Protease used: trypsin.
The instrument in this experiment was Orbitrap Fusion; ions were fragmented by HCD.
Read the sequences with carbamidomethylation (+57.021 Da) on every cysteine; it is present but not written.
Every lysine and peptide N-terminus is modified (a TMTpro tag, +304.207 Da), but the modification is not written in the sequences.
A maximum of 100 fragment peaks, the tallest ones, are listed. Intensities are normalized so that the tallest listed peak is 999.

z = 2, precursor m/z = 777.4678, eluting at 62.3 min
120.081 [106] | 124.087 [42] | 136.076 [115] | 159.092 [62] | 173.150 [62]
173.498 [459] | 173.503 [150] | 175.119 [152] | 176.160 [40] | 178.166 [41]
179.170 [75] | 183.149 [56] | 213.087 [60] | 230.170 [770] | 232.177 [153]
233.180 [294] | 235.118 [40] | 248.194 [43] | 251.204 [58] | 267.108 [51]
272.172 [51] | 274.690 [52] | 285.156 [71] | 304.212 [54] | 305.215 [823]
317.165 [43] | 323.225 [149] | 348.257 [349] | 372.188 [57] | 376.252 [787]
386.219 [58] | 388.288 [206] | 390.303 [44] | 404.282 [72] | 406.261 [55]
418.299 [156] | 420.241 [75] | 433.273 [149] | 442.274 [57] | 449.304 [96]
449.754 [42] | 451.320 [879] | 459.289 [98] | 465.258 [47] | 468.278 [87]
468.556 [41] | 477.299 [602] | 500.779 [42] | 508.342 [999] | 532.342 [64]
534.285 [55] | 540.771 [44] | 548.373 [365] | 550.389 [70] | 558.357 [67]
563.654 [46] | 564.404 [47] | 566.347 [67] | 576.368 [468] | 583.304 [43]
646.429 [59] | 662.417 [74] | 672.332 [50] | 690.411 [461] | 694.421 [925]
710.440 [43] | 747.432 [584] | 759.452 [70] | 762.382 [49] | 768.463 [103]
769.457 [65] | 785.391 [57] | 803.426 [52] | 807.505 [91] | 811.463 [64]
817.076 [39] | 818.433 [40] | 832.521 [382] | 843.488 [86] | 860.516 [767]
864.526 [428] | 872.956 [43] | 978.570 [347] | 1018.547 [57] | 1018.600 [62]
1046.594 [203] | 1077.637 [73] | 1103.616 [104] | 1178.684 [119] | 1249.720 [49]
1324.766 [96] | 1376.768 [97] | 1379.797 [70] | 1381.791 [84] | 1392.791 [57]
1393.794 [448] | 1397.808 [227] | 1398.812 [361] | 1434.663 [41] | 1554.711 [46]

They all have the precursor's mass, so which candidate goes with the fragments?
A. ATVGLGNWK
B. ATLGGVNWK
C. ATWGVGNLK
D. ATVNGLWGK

ATVNGLWGK, choice D.

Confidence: 99%
Ions assigned:
- 451.320: y(1)
- 508.342: y(2)
- 694.421: y(3)
- 807.505: y(4)
- 864.526: y(5)
- 978.570: y(6)
- 1077.637: y(7)
- 1178.684: y(8)
- 376.252: b(1)
- 477.299: b(2)
- 576.368: b(3)
- 690.411: b(4)
- 747.432: b(5)
- 860.516: b(6)
- 1046.594: b(7)
- 1103.616: b(8)
- 459.289: b(2)-H2O
- 558.357: b(3)-H2O
- 843.488: b(6)-NH3
- 348.257: a(1)
- 449.304: a(2)
- 548.373: a(3)
- 662.417: a(4)
- 832.521: a(6)
- 1018.600: a(7)
- 768.463: precursor-H2O++
- 285.156: int NGL
- 372.188: int TVNG
- 159.092: immonium W
- 305.215: cleaved tag